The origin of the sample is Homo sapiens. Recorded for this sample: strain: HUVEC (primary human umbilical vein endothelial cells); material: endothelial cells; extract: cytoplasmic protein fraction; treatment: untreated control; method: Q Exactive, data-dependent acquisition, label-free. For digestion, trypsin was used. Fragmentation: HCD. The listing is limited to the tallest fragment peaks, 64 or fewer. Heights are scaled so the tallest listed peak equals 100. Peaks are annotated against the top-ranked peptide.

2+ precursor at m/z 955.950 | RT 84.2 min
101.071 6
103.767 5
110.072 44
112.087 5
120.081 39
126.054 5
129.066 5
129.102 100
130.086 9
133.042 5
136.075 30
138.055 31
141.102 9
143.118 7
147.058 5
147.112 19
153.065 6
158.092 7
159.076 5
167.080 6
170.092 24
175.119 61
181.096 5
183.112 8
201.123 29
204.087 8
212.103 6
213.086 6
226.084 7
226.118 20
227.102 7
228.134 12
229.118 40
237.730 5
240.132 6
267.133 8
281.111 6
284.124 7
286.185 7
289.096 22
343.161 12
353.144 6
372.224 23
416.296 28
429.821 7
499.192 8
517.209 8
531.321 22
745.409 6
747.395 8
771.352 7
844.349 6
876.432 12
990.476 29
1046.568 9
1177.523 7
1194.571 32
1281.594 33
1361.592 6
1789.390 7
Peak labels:
y1 +R: 175.12
y3 +LK: 416.30
y4 +D: 531.32
y6 +TD: 747.40
y7 +E: 876.43
y8 +N: 990.48
y10 +GF: 1194.57
y11 +S: 1281.59
y1-NH3: 158.09
y2-NH3: 286.19
y10-NH3: 1177.52
a1: 129.10
internal DI-CO: 201.12
internal IN: 228.13
internal DI: 229.12
internal DIN: 343.16
Imm-R-NH3: 112.09
Imm-F: 120.08
Rank 1: (+43.01)-IDINMSGFNETDDLKR
Probability correct: 0.99
Other candidates: nothing close
PTMs: carbamylation on the N-terminus; Intensity explained: 53%; Protein's organism: Homo sapiens; Precursor neutral mass: 1909.885 Da; Order taken from the database: I1-M5, G7-F8, T11-D12, L14-K15